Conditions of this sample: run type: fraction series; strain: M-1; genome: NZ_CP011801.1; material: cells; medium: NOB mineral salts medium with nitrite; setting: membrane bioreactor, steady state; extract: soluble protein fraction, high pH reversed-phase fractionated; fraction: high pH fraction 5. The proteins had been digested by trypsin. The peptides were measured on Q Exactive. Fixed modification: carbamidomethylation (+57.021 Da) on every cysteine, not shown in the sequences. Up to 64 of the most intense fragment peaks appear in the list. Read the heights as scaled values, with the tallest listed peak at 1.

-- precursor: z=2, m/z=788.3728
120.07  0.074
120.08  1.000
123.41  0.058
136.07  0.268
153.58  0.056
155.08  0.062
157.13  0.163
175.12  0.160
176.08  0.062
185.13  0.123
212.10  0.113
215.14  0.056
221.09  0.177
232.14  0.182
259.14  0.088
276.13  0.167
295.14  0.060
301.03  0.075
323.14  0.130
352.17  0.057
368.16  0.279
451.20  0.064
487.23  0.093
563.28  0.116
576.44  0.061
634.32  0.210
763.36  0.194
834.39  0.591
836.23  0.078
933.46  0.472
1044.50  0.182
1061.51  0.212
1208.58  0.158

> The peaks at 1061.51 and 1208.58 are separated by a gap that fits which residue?
It works out to 147.07, which fits phenylalanine (F) (residue mass 147.07).

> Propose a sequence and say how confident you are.
YGFFQVAEATTEGR
Reliability: high

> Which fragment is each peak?
175.12 (y1), 232.14 (y2), 563.28 (y5), 634.32 (y6), 763.36 (y7), 834.39 (y8), 933.46 (y9), 1061.51 (y10), 1208.58 (y11), 221.09 (b2), 368.16 (b3), 1044.50 (y10-NH3), 276.13 (internal-FQ), 295.14 (internal-FF), 352.17 (internal-GFF), 120.08 (immonium F), 136.07 (immonium Y)

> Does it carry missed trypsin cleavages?
Zero.

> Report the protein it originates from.
N-acetyltransferase, GNAT family (NITMOv2_0247, A0A0K2G6T5), residues 41 to 54.